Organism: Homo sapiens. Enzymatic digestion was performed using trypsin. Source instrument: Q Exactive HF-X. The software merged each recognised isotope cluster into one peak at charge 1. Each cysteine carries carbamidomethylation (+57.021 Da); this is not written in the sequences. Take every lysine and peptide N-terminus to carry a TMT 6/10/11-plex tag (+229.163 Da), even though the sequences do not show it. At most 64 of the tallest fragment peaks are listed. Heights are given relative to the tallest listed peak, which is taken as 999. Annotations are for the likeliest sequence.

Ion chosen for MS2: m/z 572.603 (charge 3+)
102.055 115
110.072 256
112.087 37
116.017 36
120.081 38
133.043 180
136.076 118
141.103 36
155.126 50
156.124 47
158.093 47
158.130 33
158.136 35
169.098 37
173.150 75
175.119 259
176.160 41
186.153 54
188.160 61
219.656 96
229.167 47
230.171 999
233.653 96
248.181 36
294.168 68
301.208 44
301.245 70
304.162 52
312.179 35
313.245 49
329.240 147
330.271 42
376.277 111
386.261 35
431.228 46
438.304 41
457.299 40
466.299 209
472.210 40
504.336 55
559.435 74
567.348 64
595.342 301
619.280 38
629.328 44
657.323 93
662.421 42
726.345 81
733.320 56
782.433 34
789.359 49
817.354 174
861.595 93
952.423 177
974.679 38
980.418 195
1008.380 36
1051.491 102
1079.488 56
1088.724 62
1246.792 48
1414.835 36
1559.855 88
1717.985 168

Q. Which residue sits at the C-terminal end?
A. R, that is, arginine.

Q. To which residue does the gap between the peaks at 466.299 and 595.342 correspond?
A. gap=129.043; residue=glutamate (E); residue mass=129.043

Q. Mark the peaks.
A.
mz,ion
175.119,y1+
312.179,y2+
472.210,y3+
619.280,y4+
733.320,y5+
1008.380,y7+
329.240,b1+
466.299,b2+
233.653,b2++
595.342,b3+
158.093,y1-NH3+
294.168,y2-H2O+
301.245,a1+
438.304,a2+
567.348,a3+
102.055,imm. E
110.072,imm. H
112.087,imm. R-NH3
120.081,imm. F
133.043,imm. C(cam)
230.171,cleaved tag

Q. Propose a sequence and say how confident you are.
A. {"VHELCDNFCHR": "99%"}